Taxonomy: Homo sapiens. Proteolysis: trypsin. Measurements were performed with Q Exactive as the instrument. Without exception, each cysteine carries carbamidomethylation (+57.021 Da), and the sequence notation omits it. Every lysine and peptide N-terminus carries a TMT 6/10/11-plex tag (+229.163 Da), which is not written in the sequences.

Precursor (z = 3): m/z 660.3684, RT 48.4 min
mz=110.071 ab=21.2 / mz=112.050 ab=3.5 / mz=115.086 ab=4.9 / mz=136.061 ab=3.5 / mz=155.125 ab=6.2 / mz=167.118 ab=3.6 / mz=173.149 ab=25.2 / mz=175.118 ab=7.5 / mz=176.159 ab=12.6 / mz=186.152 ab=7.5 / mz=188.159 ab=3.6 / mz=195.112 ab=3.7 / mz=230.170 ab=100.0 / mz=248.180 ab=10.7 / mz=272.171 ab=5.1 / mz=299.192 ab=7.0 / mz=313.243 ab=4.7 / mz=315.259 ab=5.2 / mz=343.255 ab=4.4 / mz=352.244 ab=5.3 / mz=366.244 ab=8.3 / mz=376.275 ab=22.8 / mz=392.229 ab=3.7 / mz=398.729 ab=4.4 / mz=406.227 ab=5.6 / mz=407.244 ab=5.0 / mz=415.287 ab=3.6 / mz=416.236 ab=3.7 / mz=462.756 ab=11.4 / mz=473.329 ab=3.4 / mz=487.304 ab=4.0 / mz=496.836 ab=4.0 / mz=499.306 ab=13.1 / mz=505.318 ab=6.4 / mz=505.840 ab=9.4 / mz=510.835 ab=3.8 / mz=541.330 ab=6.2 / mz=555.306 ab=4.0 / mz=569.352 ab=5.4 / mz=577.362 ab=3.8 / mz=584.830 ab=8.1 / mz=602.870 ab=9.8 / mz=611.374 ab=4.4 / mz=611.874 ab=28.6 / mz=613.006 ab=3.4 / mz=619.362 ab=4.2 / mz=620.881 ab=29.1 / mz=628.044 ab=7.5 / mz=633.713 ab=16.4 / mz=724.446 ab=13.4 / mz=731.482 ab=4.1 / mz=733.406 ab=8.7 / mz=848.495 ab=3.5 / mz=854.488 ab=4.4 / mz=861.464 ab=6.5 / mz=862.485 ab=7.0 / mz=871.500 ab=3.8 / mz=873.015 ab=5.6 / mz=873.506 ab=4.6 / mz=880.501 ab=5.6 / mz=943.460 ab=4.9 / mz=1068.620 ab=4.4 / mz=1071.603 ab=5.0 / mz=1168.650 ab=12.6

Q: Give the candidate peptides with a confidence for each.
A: {"S[Phospho]GKPPLQNNEK": "high"}

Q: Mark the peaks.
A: 376.275 -> y1+, 505.318 -> y2+, 619.362 -> y3+, 733.406 -> y4+, 861.464 -> y5+, 1071.603 -> y7+, 1168.650 -> y8+, 584.830 -> y8++, 406.227 -> b3++, 487.304 -> y2-H2O+, 510.835 -> b6-H3PO4++, 230.170 -> whole tag

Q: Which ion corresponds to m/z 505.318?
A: The signal at m/z 505.318 is annotated y2+: the last 2 residues (EK), charge 1+.